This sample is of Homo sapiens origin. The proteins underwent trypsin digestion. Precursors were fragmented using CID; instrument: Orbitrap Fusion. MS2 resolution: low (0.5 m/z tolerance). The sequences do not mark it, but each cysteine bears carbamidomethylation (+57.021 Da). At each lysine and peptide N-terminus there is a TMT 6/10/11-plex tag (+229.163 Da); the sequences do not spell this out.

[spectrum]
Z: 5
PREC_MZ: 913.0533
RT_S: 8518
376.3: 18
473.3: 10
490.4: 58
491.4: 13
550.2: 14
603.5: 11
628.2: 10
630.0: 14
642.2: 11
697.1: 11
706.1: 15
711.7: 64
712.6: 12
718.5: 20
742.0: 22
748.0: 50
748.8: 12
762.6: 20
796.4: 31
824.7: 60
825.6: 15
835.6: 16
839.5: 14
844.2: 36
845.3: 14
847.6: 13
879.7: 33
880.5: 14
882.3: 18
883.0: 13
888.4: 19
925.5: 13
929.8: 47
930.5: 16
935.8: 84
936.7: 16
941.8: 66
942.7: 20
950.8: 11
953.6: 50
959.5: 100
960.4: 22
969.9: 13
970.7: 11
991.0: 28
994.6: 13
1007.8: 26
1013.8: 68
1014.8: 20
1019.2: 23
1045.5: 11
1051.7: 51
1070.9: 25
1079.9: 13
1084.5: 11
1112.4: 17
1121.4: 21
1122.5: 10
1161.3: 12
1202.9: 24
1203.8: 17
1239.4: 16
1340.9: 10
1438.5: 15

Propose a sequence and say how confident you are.
KSPLTICYPEYAGSNTYEEAAAYIQCQFEDLNK
Probability: 99%
Alternatives: nothing close

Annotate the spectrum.
1013.8: b14++ | 941.8: b12++ | 711.7: b8++ | 824.7: b10++ | 490.4: y2 | 844.2: y11++ | 879.7: y12++ | 1121.4: b16++ | 762.6: y10++ | 718.5: y4 | 376.3: y1 | 706.1: y9++ | 1438.5: b22++ | 630.0: b7++ | 550.2: b6++ | 1079.9: y16++ | 994.6: y6 | 847.6: y5 | 491.4: y2 13C | 1161.3: y17++ | 603.5: y3 | 1340.9: y21++ | 473.3: y2-NH3